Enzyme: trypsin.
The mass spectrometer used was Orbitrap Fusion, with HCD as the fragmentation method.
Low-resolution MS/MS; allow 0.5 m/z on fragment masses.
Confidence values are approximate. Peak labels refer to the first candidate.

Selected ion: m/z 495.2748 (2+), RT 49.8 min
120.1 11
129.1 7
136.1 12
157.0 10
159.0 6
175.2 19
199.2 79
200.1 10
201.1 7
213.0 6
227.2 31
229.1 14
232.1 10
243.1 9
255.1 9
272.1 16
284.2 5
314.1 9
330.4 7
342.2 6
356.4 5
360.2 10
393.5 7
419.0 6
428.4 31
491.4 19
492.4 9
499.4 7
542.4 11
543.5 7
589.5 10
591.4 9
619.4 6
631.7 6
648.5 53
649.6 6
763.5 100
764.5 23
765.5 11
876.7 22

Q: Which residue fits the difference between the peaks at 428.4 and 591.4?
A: A difference of 163.0 is observed; it matches tyrosine (Y), residue mass 163.1.

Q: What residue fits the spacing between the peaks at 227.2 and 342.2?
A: Gap of 115.0 observed, consistent with residue mass 115.0 for aspartate (D).

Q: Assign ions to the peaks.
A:
y7+: 763.5
a2+: 199.2
y6+: 648.5
y4+: 428.4
b2+: 227.2
y7+ iso1: 764.5
y8+: 876.7
y1+: 175.2
y2+: 272.1
immonium Y: 136.1
y5+: 591.4
y2-NH3+: 255.1
a3+: 314.1
b3+: 342.2
y6+ iso1: 649.6
b6+: 619.4

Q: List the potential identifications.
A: ILDGYGVPR
Estimated confidence: confident

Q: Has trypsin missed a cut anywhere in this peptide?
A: No, none.

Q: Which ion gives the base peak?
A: m/z: 763.5 | Ion: y7+ | Description: the last 7 residues (DGYGVPR), charge 1+